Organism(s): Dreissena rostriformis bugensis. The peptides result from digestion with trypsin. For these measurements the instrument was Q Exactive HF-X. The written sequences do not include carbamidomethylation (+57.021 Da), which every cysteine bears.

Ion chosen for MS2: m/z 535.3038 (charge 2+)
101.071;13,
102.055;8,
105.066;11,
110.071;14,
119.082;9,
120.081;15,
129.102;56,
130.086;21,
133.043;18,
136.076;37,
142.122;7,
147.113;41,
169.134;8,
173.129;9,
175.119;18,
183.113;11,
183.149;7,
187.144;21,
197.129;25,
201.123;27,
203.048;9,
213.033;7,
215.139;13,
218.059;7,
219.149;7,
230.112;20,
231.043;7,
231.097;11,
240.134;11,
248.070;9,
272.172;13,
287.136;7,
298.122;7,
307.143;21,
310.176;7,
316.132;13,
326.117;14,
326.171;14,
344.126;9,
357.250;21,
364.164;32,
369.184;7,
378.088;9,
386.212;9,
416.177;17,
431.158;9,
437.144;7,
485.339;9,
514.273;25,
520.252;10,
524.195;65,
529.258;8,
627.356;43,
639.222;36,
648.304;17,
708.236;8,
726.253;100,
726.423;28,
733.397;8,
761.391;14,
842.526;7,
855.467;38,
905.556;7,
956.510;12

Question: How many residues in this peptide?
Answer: The peptide is 9 residues long.

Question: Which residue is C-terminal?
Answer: Arginine [R].

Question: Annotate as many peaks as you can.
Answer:
- 175.119: y1
- 272.172: y2
- 386.212: y3
- 514.273: y4
- 627.356: y5
- 726.423: y6
- 855.467: y7
- 956.510: y8
- 215.139: b2
- 369.184: y3-NH3
- 197.129: b2-H2O
- 326.171: b3-H2O
- 187.144: a2
- 101.071: imm. Q
- 102.055: imm. E

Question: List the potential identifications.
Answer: LTEVLQNPR
Confidence: near certain
Alternative assignments: -

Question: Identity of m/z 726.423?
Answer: m/z 726.423 is labelled y6, which refers to the last 6 residues (VLQNPR), charge 1+.

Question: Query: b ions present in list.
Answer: b2.

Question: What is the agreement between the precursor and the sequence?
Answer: Calculated m/z: 535.3037; error: +0.3 ppm.